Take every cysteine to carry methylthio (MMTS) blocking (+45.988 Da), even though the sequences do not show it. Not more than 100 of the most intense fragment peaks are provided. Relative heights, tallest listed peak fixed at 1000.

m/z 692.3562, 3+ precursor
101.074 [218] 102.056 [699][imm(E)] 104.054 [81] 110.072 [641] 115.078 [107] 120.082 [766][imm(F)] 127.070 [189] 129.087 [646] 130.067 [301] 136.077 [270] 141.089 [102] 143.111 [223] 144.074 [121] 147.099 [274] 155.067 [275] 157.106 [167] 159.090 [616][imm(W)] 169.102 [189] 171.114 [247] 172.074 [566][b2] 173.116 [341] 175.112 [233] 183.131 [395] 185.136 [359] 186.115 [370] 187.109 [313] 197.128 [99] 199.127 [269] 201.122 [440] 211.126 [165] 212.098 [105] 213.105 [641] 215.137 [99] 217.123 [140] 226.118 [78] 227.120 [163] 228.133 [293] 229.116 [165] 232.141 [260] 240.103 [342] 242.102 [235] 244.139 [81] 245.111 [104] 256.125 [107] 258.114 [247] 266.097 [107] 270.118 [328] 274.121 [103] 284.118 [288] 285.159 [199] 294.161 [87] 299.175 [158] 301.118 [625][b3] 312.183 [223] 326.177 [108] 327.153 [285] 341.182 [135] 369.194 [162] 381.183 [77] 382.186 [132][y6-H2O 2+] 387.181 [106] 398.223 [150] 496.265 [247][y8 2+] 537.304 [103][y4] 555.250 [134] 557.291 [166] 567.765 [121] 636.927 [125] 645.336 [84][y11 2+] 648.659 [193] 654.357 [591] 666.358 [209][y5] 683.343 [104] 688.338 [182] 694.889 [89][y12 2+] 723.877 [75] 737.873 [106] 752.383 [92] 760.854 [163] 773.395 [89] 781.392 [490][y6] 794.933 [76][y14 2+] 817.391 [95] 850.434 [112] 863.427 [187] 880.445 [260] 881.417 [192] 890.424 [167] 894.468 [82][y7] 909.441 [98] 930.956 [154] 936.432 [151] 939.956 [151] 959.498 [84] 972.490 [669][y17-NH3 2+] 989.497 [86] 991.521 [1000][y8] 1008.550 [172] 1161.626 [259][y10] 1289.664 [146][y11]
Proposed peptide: NGEWSIVQGLPIDEFSRK
Posterior probability: 99%
Alternatives: none
Modified residues: none
Calculated mass: 2074.0484 Da
Precursor error: -0.8 ppm
Share of listed intensity explained: 29%
Precursor neutral mass: 2074.047 Da

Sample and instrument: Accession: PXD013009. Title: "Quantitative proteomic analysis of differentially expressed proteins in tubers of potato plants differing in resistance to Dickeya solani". The material is from Solanum tuberosum. Lyophilized tuber tissue solubilized in ammonium bicarbonate/SDS, acetone precipitated, Lys-C and trypsin digested; nanoACQUITY BEH C18 nano-LC (5-35% acetonitrile, 180 min) coupled to Q Exactive, data-dependent MS/MS. Recorded for this sample: material: tuber tissue. Proteins were subjected to digestion with trypsin. The measurements were made on Q Exactive.